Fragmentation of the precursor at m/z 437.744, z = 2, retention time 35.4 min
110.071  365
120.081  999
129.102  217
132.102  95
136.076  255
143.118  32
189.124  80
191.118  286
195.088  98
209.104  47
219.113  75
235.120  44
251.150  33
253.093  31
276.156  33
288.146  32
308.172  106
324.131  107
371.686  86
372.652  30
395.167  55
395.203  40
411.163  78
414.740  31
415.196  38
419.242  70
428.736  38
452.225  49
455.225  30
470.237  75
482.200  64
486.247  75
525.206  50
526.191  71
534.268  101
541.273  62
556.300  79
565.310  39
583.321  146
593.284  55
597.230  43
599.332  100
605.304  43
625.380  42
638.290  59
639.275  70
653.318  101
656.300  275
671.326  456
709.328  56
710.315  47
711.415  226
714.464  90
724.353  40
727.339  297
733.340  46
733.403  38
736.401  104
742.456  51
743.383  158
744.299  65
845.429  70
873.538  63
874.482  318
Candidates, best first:
* YKGHLSGL [0.99]
Formula: C40H63N11O11; Calculated mass: 873.4709 Da; Bond coverage: 6 of 7; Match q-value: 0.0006; Protein: Plectin (PLEC, Q15149); Organism: Homo sapiens; Residues whose order the peaks leave open: G3-H4
Peaks accounted for: 110.071 [Imm-H] | 132.102 [y1] | 136.076 [Imm-Y] | 189.124 [y2] | 276.156 [y3] | 308.172 [internal GHL] | 395.203 [internal GHLS] | 428.736 [prec-H2O^2+] | 486.247 [b4] | 565.310 [y6-H2O] | 583.321 [y6] | 599.332 [b5] | 711.415 [y7] | 743.383 [b7] | 874.482 [prec]
Further peaks fit a co-eluting peptide: HPALHDAL [z=2] - 235.120 [b2] | 419.242 [b4] | 455.225 [y4] | 556.300 [b5] | 671.326 [b6] | 736.401 [y7]

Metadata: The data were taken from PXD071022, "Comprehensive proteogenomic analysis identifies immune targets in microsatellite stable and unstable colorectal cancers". The sample material stems from Homo sapiens. Recorded for this sample: material: primary tumor tissue (colon); clinical group: colorectal adenocarcinoma; extract: HLA class I peptides (W6/32 immunoprecipitation). Which protease was used? None; the peptides were measured undigested. Note that the instrument was Orbitrap Ascend.